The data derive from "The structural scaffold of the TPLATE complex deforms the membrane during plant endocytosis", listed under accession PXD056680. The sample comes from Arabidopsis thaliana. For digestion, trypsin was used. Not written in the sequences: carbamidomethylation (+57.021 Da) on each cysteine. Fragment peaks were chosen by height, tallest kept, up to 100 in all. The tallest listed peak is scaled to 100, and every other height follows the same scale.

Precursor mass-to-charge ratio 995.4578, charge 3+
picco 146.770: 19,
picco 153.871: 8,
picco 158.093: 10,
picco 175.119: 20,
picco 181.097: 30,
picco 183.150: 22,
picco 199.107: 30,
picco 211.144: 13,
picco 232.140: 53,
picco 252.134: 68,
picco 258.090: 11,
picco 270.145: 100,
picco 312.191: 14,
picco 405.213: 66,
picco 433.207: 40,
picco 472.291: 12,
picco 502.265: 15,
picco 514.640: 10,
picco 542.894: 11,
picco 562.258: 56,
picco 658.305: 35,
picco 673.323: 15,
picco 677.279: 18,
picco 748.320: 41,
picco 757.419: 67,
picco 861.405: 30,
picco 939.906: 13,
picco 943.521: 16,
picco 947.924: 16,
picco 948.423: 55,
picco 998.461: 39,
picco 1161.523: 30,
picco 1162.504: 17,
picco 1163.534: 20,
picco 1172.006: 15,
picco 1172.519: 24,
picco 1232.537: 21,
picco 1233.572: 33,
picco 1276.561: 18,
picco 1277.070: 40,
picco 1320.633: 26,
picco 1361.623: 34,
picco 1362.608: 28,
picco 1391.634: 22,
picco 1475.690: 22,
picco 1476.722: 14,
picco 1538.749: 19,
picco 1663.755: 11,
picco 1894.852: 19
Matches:
1. PTAYPLTGSSDPCYIEAYHLADTNDGR | highly likely, 90%
Mods: only the fixed ones
Error: +7.4 ppm
Bonds covered: 12 of 26
Observed mass: 2983.352 Da
Cleavage: one end was not made by the enzyme
Peak annotations: 270.145 (b3), 252.134 (b3-H2O), 405.213 (a4), 562.258 (y5), 232.140 (y2), 748.320 (y7), 433.207 (b4), 1277.070 (y23(2+) isotope), 998.461 (y9), 199.107 (b2), 181.097 (b2-H2O), 1161.523 (y10), 861.405 (y8), 183.150 (internal PL-CO), 175.119 (y1), 1894.852 (y16), 1276.561 (y23(2+)), 677.279 (y6), 1162.504 (y21-H2O(2+)), 947.924 (y16(2+)), 312.191 (internal PLT), 211.144 (internal PL), 258.090 (internal PC), 158.093 (y1-NH3)